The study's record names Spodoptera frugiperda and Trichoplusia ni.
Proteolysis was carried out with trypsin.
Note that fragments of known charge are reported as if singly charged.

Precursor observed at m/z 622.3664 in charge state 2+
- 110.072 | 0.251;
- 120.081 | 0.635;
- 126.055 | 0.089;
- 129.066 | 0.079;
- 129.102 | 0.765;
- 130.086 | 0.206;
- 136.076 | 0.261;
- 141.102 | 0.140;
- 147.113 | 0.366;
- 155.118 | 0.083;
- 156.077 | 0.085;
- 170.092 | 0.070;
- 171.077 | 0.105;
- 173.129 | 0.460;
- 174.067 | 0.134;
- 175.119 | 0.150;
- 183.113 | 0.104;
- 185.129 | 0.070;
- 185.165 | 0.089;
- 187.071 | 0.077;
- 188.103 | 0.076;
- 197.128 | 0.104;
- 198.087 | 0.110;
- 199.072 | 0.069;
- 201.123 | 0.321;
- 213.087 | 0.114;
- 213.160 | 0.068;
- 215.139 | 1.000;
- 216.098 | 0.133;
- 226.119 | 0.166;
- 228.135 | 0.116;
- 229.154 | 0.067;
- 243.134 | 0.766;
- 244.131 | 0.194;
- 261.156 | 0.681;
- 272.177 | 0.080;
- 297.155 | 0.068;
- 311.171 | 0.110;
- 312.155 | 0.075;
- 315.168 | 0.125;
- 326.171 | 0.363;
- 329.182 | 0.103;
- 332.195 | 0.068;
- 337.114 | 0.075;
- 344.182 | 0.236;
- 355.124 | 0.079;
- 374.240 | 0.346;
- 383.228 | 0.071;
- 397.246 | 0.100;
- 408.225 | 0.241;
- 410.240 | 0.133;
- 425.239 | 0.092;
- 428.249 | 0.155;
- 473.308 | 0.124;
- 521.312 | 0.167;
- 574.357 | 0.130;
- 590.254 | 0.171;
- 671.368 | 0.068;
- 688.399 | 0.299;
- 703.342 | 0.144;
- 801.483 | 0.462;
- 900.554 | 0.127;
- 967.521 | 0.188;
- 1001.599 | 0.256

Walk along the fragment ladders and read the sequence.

A neutral mass of 1242.718 Da follows from the precursor at m/z 622.3664 with charge 2+.

y series | from C-terminus | start H2O + H+ (19.018):
y1 147.113: +128.095 = K
y2 261.156: +114.043 = N
y3 374.240: +113.084 = L/I
y4 473.308: +99.068 = V
y5 574.357: +101.049 = T
y6 688.399: +114.042 = N
y7 801.483: +113.084 = L/I
y8 900.554: +99.071 = V
y9 1001.599: +101.045 = T
From the final y ion to the whole peptide (MH+): 242.13 = maybe E + L/I, or K + N; order not shown

b series, N-terminal residue first, counted from a proton (1.007):
b2 243.134: +242.127 = maybe E + L/I, or K + N; order not shown
b3 344.182: +101.048 = T

What the steps support is [242.127]TVLNTVLNK; they leave the rest open. Leu and Ile weigh the same, so both are written L.

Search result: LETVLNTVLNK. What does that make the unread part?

LE weighs 242.127, for the gap of 242.127.
Its calculated mass is 1242.718 Da, and the precursor gives 1242.718.

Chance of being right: 99%
Assignments: 147.113 = y1; 261.156 = y2; 374.240 = y3; 473.308 = y4; 574.357 = y5; 688.399 = y6; 801.483 = y7; 900.554 = y8; 1001.599 = y9; 243.134 = b2; 344.182 = b3; 129.102 = y1-H2O; 130.086 = y1-NH3; 244.131 = y2-NH3; 671.368 = y6-NH3; 326.171 = b3-H2O; 425.239 = b4-H2O; 215.139 = a2; 173.129 = internal-TV-CO; 183.113 = internal-TV-H2O; 185.165 = internal-VL-CO; 188.103 = internal-NT-CO; 198.087 = internal-NT-H2O; 201.123 = internal-TV; 213.160 = internal-VL; 216.098 = internal-NT; 228.135 = internal-LN; 297.155 = internal-NTV-H2O; 311.171 = internal-LNT-H2O; 315.168 = internal-NTV; 329.182 = internal-LNT; 428.249 = internal-TVLN